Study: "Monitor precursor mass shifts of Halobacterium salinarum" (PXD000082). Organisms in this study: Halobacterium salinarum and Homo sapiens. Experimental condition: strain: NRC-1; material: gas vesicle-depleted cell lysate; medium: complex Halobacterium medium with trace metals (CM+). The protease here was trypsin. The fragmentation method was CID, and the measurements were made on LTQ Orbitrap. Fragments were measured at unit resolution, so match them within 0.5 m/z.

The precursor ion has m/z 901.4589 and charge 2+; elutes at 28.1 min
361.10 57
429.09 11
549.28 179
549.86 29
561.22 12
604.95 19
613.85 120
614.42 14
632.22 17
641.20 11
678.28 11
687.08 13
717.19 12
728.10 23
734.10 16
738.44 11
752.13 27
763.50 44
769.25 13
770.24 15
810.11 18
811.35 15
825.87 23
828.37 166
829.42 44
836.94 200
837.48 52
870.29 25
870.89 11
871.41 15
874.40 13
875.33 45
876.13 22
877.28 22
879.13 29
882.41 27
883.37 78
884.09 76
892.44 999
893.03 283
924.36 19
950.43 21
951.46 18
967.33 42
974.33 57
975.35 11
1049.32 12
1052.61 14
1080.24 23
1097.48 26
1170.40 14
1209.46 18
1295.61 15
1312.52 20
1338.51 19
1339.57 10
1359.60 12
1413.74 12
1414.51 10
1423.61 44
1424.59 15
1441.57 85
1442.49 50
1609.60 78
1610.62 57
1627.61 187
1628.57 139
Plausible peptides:
1. EFAVEEIRPVAAEADR	high, 99%
Calculated monoisotopic mass: 1800.9006 Da
Precursor error: +1.5 ppm
Bonds covered: 8 of 15
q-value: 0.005
From protein: Acyl-CoA dehydrogenase (acd5, Q9HPT2)
Measured neutral mass: 1800.903 Da
Assigned peaks: prec-H2O++ (892.44), prec-NH3++ (893.03), y15++ (836.94), b15 (1627.61), y10++ (549.28), y8 (828.37), b15 isotope (1628.57), y11++ (613.85), b13 (1441.57), b15-H2O (1609.60), y3 (361.10), b8 (974.33), b13 isotope (1442.49), y8 isotope (829.42), y14++ (763.50), b13-H2O (1423.61), y9-NH3 (967.33), y10 (1097.48), b12 (1312.52), b8 isotope (975.35)